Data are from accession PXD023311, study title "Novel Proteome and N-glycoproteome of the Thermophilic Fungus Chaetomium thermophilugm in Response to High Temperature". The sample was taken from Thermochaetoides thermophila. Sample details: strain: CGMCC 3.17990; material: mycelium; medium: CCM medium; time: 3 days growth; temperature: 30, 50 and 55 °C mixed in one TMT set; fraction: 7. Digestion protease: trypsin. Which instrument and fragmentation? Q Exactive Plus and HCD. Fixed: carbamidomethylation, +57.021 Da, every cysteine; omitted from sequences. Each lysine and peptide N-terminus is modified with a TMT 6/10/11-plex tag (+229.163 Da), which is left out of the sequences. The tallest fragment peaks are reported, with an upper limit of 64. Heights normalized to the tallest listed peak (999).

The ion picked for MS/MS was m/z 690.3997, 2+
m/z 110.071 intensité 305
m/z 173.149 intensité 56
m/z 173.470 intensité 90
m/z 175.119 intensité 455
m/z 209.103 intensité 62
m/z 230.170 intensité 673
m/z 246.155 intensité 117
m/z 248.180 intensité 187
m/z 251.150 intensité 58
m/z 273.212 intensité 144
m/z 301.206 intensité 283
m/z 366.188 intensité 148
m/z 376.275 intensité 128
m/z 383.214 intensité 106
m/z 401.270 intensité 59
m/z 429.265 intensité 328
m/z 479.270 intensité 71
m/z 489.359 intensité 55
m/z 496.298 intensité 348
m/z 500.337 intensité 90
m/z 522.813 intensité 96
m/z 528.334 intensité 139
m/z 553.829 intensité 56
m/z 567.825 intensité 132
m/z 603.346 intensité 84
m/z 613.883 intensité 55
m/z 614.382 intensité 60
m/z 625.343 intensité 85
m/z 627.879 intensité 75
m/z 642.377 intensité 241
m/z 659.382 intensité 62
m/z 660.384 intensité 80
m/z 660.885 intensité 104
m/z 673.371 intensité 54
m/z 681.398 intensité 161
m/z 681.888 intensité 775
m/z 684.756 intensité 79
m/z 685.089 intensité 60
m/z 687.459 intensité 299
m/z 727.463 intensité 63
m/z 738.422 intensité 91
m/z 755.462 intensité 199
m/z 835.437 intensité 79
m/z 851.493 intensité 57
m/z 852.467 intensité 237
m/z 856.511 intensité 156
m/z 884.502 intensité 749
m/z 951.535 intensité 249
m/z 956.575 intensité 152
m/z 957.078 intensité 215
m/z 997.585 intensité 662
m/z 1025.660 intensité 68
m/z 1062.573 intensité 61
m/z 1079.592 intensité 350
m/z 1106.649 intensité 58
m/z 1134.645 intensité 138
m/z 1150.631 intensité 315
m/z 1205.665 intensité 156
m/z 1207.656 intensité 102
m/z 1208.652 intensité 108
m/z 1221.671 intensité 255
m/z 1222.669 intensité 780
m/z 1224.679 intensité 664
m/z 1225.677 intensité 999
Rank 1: AQVNLELHAR (confident, 99%)
Molecular formula: C57[13C]4H103N18[15N]O17
Matched intensity: 60%
Bond coverage: 9 of 9
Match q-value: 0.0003
Species: Chaetomium thermophilum
Order not fixed by the main ion series: none
Fragment assignments:
m/z 110.071 intensité 305 "imm H"
m/z 173.149 intensité 56 "none"
m/z 173.470 intensité 90 "none"
m/z 175.119 intensité 455 "y1"
m/z 209.103 intensité 62 "int. HA"
m/z 230.170 intensité 673 "intact tag"
m/z 246.155 intensité 117 "y2"
m/z 248.180 intensité 187 "none"
m/z 251.150 intensité 58 "int. LH"
m/z 273.212 intensité 144 "a1"
m/z 301.206 intensité 283 "b1"
m/z 366.188 intensité 148 "y3-NH3"
m/z 376.275 intensité 128 "none"
m/z 383.214 intensité 106 "y3"
m/z 401.270 intensité 59 "a2"
m/z 429.265 intensité 328 "b2"
m/z 479.270 intensité 71 "y4-NH3"
m/z 489.359 intensité 55 "none"
m/z 496.298 intensité 348 "y4"
m/z 500.337 intensité 90 "a3"
m/z 522.813 intensité 96 "none"
m/z 528.334 intensité 139 "b3"
m/z 553.829 intensité 56 "none"
m/z 567.825 intensité 132 "b8 2+"
m/z 603.346 intensité 84 "b9 2+"
m/z 613.883 intensité 55 "none"
m/z 614.382 intensité 60 "a4"
m/z 625.343 intensité 85 "y5"
m/z 627.879 intensité 75 "none"
m/z 642.377 intensité 241 "b4"
m/z 659.382 intensité 62 "none"
m/z 660.384 intensité 80 "none"
m/z 660.885 intensité 104 "none"
m/z 673.371 intensité 54 "none"
m/z 681.398 intensité 161 "prec-H2O 2+"
m/z 681.888 intensité 775 "prec-NH3 2+"
m/z 684.756 intensité 79 "none"
m/z 685.089 intensité 60 "none"
m/z 687.459 intensité 299 "none"
m/z 727.463 intensité 63 "a5"
m/z 738.422 intensité 91 "y6"
m/z 755.462 intensité 199 "b5"
m/z 835.437 intensité 79 "y7-NH3"
m/z 851.493 intensité 57 "none"
m/z 852.467 intensité 237 "y7"
m/z 856.511 intensité 156 "a6"
m/z 884.502 intensité 749 "b6"
m/z 951.535 intensité 249 "y8"
m/z 956.575 intensité 152 "none"
m/z 957.078 intensité 215 "none"
m/z 997.585 intensité 662 "b7"
m/z 1025.660 intensité 68 "none"
m/z 1062.573 intensité 61 "y9-NH3"
m/z 1079.592 intensité 350 "y9"
m/z 1106.649 intensité 58 "a8"
m/z 1134.645 intensité 138 "b8"
m/z 1150.631 intensité 315 "none"
m/z 1205.665 intensité 156 "none"
m/z 1207.656 intensité 102 "none"
m/z 1208.652 intensité 108 "none"
m/z 1221.671 intensité 255 "none"
m/z 1222.669 intensité 780 "none"
m/z 1224.679 intensité 664 "none"
m/z 1225.677 intensité 999 "none"